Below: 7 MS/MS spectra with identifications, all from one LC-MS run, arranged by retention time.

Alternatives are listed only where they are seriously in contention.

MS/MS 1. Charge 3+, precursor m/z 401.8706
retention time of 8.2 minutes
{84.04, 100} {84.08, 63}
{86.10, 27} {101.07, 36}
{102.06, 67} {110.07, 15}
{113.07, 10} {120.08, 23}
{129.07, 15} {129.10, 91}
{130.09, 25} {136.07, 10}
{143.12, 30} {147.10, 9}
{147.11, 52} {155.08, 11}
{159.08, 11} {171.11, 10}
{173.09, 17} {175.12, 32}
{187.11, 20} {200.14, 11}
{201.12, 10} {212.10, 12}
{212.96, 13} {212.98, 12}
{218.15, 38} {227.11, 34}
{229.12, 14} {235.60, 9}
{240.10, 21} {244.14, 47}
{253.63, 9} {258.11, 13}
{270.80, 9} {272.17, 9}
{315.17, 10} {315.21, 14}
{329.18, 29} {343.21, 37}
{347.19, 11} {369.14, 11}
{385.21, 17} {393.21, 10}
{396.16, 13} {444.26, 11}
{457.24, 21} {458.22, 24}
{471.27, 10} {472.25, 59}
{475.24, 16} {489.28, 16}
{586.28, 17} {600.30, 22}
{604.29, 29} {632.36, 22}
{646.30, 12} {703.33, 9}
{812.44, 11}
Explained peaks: {"147.11": "y1", "218.15": "y2", "347.19": "y3", "475.24": "y4", "604.29": "y5", "244.14": "b2", "343.21": "b3", "472.25": "b4", "600.30": "b5", "129.10": "y1-18", "130.09": "y1-17", "200.14": "y2-18", "201.12": "y2-17", "329.18": "y3-18", "457.24": "y4-18", "458.22": "y4-17", "586.28": "y5-18", "227.11": "b2-17", "315.21": "a3", "444.26": "a4", "84.04": "immonium E-18", "84.08": "immonium K-17", "101.07": "immonium Q", "102.06": "immonium E"}
Sequence: SRVEQEQEAK 99%
Order not fixed by the main ion series: S1-R2

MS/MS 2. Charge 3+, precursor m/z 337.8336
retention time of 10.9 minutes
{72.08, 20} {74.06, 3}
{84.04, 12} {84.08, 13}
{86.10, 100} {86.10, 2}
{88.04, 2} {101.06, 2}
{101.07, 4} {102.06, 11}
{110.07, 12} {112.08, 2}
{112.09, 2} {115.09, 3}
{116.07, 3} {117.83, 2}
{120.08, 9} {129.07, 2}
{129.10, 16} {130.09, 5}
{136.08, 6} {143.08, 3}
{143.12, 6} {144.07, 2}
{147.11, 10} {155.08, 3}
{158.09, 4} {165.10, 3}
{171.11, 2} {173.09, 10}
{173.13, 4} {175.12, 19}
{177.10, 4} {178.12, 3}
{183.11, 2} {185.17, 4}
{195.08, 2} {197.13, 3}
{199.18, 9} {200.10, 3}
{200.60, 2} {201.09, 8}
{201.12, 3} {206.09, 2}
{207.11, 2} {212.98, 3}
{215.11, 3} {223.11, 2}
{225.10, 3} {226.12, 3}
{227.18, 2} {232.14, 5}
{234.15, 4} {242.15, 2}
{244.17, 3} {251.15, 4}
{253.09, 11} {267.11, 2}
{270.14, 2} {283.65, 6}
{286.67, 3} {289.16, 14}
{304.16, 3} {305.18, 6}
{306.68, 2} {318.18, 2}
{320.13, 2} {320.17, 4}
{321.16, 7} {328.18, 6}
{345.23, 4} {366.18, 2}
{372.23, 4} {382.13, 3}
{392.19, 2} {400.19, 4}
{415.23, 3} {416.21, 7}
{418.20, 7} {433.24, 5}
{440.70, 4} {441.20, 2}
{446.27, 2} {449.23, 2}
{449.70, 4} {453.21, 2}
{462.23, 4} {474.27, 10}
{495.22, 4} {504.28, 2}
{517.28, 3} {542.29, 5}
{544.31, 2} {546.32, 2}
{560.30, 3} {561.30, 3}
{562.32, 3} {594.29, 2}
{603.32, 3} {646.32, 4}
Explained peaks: {"175.12": "y1", "232.14": "y2", "289.16": "y3", "418.20": "y4", "517.28": "y5", "646.32": "y6", "392.19": "y7(2+)", "449.70": "y8(2+)", "366.18": "b3", "495.22": "b4", "594.29": "b5", "158.09": "y1-17", "215.11": "y2-17", "400.19": "y4-18", "200.60": "y4-18(2+)", "440.70": "y8-18(2+)", "201.12": "a2", "225.10": "internal DH-28", "253.09": "internal DH", "267.11": "internal HE", "382.13": "internal DHE", "72.08": "immonium V", "84.04": "immonium E-18", "86.10": "immonium L/I", "88.04": "immonium D", "102.06": "immonium E", "110.07": "immonium H", "112.09": "immonium R-17"}
Sequence: LDHEVEGGR 99%
Order not fixed by the main ion series: none

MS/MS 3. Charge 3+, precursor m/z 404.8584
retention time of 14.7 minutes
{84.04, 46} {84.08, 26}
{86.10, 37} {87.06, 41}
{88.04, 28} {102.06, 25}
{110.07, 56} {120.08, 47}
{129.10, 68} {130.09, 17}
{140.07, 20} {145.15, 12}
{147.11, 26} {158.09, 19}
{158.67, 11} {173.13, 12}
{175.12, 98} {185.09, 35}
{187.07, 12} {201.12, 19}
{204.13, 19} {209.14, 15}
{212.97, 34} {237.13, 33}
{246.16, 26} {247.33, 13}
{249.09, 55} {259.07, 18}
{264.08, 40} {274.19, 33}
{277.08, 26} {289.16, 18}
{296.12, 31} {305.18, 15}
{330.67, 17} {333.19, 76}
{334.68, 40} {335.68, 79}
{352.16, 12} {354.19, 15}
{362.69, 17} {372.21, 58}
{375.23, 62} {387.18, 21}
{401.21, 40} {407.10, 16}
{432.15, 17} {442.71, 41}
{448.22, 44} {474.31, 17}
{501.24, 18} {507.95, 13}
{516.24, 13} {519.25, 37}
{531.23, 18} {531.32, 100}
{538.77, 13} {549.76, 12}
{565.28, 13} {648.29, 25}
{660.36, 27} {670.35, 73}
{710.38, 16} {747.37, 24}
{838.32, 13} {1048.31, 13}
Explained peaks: {"175.12": "y1", "246.16": "y2", "333.19": "y3", "448.22": "y4", "519.25": "y5", "648.29": "y6", "747.37": "y7", "442.71": "y8(2+)", "549.76": "y10(2+)", "565.28": "b5", "158.09": "y1-17", "501.24": "y5-18", "87.06": "a1", "352.16": "internal DVH", "84.04": "immonium E-18", "88.04": "immonium D", "102.06": "immonium E", "110.07": "immonium H"}
Sequence: NDVHVEADSAR 99%
Order not fixed by the main ion series: D2-V3

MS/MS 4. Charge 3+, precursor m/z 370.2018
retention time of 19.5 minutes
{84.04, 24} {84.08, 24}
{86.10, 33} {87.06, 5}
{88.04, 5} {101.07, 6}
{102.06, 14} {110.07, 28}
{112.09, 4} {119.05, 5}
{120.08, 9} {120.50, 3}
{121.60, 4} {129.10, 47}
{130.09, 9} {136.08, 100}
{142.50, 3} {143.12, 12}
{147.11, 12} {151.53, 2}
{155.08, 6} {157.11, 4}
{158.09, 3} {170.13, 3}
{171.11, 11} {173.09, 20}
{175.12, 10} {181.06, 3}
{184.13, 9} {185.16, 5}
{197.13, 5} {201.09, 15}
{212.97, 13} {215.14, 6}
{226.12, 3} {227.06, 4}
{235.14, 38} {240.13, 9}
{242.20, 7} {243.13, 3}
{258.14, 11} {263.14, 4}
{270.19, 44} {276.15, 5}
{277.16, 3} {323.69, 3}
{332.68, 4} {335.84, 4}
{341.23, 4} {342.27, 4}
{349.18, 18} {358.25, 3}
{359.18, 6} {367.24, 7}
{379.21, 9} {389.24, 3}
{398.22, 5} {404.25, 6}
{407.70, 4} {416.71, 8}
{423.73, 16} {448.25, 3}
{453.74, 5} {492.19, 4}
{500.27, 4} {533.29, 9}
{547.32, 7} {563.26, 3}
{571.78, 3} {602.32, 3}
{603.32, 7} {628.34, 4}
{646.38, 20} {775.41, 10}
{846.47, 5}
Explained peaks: {"147.11": "y1", "276.15": "y2", "404.25": "y3", "533.29": "y4", "646.38": "y5", "323.69": "y5(2+)", "775.41": "y6", "846.47": "y7", "423.73": "y7(2+)", "263.14": "b2", "129.10": "y1-18", "130.09": "y1-17", "258.14": "y2-18", "379.21": "y6-18(2+)", "235.14": "a2", "84.04": "immonium E-18", "84.08": "immonium K-17", "86.10": "immonium L/I", "102.06": "immonium E", "136.08": "immonium Y"}
Sequence: YVAEIEKEK 99%
Order not fixed by the main ion series: Y1-V2

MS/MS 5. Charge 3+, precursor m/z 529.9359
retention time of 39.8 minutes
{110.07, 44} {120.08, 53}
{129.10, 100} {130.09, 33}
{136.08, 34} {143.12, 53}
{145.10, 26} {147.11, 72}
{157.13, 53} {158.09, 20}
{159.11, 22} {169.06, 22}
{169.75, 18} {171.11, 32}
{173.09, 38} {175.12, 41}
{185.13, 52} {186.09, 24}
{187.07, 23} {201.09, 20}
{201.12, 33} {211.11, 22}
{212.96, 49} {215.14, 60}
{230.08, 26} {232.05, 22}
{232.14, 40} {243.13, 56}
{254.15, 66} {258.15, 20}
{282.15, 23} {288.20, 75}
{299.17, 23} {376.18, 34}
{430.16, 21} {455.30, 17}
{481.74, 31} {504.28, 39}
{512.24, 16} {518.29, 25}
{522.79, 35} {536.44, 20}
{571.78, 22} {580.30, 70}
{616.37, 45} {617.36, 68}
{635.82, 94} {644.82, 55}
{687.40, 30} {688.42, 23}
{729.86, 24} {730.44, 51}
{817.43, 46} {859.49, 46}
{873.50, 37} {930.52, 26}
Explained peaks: {"147.11": "y1", "376.18": "y3", "504.28": "y4", "617.36": "y5", "730.44": "y6", "859.49": "y7", "930.52": "y8", "522.79": "y9(2+)", "580.30": "y10(2+)", "644.82": "y11(2+)", "729.86": "y13(2+)", "187.07": "b2", "129.10": "y1-18", "130.09": "y1-17", "571.78": "y10-17(2+)", "635.82": "y11-18(2+)", "169.06": "b2-18", "282.15": "b3-18", "430.16": "internal EDNA"}
Sequence: EGLEDNAEIIKNDK 99%
Order not fixed by the main ion series: N12-D13

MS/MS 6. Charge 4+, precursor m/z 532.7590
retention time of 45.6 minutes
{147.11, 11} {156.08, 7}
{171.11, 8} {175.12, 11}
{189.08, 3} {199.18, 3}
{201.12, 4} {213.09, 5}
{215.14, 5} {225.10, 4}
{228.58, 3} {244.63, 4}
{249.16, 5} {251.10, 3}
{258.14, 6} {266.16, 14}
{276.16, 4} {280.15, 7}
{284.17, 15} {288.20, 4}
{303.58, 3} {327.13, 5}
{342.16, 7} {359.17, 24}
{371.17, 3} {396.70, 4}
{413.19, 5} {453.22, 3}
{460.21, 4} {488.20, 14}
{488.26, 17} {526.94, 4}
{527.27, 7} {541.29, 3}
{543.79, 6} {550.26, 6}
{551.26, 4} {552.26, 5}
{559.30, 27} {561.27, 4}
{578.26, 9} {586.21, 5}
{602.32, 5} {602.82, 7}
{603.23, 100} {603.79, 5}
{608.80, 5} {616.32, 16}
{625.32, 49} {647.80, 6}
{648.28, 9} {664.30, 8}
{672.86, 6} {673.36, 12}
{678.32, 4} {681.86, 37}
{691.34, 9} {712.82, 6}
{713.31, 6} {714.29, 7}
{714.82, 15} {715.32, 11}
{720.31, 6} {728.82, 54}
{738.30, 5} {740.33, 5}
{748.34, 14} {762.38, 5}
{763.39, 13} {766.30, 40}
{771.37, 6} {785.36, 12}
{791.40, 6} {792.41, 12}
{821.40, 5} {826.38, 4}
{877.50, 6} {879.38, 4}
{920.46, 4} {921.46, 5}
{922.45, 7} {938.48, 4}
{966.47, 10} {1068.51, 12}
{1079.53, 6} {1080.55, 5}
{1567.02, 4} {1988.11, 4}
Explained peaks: {"147.11": "y1", "284.17": "y2", "488.26": "y4", "244.63": "y4(2+)", "559.30": "y5", "280.15": "y5(2+)", "543.79": "y9(2+)", "625.32": "y10(2+)", "681.86": "y11(2+)", "763.39": "y12(2+)", "359.17": "b3", "488.20": "b4", "603.23": "b5", "766.30": "b6", "879.38": "b7", "664.30": "b10(2+)", "728.82": "b11(2+)", "785.36": "b12(2+)", "266.16": "y2-18", "616.32": "y10-18(2+)", "672.86": "y11-18(2+)", "673.36": "y11-17(2+)", "586.21": "b5-17", "720.31": "b11-17(2+)", "460.21": "a4", "738.30": "a6", "342.16": "internal GFH", "413.19": "internal AGFH", "578.26": "internal YREE"}
Sequence: RSDEDYLYREELAGFHK 99%
Order not fixed by the main ion series: R1-D3, R9-E10, G14-F15

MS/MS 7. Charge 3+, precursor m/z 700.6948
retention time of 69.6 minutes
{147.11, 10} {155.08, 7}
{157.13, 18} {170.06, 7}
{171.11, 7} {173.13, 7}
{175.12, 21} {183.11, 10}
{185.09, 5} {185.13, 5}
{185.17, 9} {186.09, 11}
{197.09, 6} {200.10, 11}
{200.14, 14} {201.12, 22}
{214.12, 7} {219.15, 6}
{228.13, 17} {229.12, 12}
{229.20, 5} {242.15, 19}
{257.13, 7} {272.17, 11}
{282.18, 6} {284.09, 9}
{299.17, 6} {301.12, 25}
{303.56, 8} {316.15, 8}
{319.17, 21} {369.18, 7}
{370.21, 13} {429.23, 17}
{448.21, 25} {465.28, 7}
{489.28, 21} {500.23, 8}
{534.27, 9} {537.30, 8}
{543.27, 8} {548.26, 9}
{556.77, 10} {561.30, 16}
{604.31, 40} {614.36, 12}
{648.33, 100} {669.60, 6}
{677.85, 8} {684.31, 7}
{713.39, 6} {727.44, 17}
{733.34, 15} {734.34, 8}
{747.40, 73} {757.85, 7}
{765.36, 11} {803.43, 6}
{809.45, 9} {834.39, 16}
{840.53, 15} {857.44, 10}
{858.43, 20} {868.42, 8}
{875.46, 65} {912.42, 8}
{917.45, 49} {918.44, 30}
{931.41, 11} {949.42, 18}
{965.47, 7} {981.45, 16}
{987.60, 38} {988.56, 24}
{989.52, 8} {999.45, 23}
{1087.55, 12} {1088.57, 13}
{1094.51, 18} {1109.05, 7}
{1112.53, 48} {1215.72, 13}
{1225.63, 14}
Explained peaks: {"175.12": "y1", "319.17": "y3", "448.21": "y4", "561.30": "y5", "648.33": "y6", "747.40": "y7", "875.46": "y8", "684.31": "b6", "912.42": "b8", "999.45": "b9", "500.23": "b9(2+)", "1112.53": "b10", "556.77": "b10(2+)", "1225.63": "b11", "316.15": "y6-17(2+)", "857.44": "y8-18", "858.43": "y8-17", "429.23": "y8-18(2+)", "981.45": "b9-18", "1094.51": "b10-18", "548.26": "b10-17(2+)", "604.31": "b11-18(2+)", "173.13": "internal SL-28", "183.11": "internal SL-18", "200.14": "internal QV-28", "201.12": "internal SL", "228.13": "internal QV", "229.12": "internal LD", "242.15": "internal QL"}
Sequence: FPHSSQLDSLIQVSIESGR 99%
Order not fixed by the main ion series: F1-Q6, L7-D8, S17-G18
Likely co-fragmented peptide: GQDIFIIQTIPR [z=2] - b2 186.09, y2 272.17, b3 301.12, y5 614.36, y6 727.44, y7 840.53, y8 987.60

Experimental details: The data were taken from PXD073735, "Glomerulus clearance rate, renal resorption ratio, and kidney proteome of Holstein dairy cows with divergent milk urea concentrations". The sample derives from Bos taurus. Kidney cortex and medulla powder was lysed, separated by SDS-PAGE, and each lane cut into 10 slices for in-gel trypsin digestion. Peptides were run on EASY-nLC 1200 C18 nanoLC with a Q Exactive HF Orbitrap; slice data merged per animal. Conditions of this sample: strain: German Holstein; material: kidney cortex and medulla; medium: total mixed ration, 15% crude protein. Digestion was done with trypsin. Source instrument: Q Exactive HF.